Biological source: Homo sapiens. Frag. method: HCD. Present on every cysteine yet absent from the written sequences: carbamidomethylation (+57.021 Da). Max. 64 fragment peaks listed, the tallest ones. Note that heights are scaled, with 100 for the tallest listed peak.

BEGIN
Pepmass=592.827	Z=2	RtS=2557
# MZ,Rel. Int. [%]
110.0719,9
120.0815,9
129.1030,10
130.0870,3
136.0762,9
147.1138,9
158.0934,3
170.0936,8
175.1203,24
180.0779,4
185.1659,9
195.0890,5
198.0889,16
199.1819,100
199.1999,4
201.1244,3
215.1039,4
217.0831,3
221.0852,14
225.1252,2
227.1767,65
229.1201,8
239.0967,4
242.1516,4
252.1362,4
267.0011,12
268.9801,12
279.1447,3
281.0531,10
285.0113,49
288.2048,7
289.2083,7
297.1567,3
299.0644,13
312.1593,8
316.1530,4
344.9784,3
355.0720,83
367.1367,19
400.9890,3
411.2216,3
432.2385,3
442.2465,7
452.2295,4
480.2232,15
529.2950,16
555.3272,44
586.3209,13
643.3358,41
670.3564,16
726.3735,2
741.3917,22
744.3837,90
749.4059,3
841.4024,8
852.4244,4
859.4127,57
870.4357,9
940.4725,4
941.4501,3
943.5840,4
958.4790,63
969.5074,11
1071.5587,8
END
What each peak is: 175.1203 -> y1, 432.2385 -> y3, 529.2950 -> y4, 643.3358 -> y6, 744.3837 -> y7, 859.4127 -> y8, 958.4790 -> y9, 1071.5587 -> y10, 227.1767 -> b2, 158.0934 -> y1-NH3, 726.3735 -> y7-H2O, 841.4024 -> y8-H2O, 940.4725 -> y9-H2O, 941.4501 -> y9-NH3, 199.1819 -> a2, 215.1039 -> int(VD), 217.0831 -> int(DT), 316.1530 -> int(VDT)
Suggested sequence: ILVDTGGPWAR
Estimated probability: 99%
Chemical formula: C54H85N15O15 | Explained intensity: 49% | Bond coverage: 8 of 10 | Taxon: Homo sapiens | Measured neutral mass: 1183.639 Da | Order not shown by the fragments: W9-A10